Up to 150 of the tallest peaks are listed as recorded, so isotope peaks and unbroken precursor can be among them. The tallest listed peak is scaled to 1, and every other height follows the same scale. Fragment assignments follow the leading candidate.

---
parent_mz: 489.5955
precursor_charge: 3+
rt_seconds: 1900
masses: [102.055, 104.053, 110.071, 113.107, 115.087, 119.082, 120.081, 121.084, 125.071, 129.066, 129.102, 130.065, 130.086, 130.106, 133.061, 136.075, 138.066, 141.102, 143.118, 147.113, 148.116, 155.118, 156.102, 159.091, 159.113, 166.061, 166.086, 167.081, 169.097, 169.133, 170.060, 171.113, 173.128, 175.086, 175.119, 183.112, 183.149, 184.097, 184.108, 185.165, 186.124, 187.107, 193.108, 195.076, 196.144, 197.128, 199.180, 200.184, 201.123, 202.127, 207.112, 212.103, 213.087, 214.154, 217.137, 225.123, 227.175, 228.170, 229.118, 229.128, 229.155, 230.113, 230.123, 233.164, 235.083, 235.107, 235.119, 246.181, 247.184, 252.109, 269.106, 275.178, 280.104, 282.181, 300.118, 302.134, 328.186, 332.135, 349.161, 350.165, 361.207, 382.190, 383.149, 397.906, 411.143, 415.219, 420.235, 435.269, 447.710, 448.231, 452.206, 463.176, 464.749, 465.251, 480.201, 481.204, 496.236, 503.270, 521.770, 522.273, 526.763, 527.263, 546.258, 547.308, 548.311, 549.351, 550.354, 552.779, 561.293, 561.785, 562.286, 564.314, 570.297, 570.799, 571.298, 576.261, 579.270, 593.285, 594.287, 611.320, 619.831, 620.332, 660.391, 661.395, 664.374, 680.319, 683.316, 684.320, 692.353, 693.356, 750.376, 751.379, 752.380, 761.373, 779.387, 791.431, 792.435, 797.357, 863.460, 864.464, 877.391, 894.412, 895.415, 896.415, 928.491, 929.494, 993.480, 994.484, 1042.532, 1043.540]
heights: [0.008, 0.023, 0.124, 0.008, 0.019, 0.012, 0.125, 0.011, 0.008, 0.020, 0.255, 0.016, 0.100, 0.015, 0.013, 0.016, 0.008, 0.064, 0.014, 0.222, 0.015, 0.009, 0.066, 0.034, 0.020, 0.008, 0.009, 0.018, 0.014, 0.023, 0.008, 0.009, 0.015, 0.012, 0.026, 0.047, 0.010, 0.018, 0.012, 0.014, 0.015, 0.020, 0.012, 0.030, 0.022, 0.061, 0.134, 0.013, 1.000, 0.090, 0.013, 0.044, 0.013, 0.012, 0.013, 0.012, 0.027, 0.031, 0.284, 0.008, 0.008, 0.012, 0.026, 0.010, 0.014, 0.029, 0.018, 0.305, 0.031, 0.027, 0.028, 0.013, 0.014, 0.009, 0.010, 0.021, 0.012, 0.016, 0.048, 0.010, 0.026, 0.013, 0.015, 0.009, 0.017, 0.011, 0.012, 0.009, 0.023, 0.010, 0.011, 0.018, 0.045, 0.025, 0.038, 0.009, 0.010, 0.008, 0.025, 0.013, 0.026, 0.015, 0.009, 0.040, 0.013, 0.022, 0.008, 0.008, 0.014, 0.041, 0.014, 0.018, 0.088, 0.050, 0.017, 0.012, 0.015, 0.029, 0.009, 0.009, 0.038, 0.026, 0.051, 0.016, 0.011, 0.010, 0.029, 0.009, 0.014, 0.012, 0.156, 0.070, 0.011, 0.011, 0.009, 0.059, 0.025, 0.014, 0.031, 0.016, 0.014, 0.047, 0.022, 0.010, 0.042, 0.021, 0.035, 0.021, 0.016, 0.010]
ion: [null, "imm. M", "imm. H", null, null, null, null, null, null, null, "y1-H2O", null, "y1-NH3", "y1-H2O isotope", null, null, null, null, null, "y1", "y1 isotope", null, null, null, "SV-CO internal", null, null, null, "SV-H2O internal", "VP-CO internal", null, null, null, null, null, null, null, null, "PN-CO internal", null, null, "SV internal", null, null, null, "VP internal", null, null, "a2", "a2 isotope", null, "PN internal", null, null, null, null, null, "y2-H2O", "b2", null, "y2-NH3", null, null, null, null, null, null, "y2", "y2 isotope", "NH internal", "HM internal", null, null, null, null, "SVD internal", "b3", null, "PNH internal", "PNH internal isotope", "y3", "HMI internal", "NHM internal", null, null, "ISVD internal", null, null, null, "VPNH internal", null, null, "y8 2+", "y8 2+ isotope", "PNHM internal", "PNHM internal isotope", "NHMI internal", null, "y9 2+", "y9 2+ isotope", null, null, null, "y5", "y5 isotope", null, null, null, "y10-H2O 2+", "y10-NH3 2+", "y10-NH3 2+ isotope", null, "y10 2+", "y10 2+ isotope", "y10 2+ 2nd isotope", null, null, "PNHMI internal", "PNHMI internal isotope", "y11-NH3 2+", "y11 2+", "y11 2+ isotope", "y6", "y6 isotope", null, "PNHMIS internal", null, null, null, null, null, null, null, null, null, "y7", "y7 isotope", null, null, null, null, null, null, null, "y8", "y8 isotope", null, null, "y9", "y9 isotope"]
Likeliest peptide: DIVPNHMISVDVK (firm, 99%)
Modifications: none; Calculated monoisotopic mass: 1465.7599 Da; Error: +3.2 ppm; Matched intensity: 66%; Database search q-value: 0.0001; Order taken from the database: D1-I2, S9-V10

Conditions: Sample origin: Roseburia intestinalis L1-82. Sample details: strain: L1-82; genome: PRJNA30005; medium: YCFA with 0.5% glucose; time: mid-exponential phase. Digest: trypsin. Acquisition details: instrument Q Exactive, fragmentation HCD.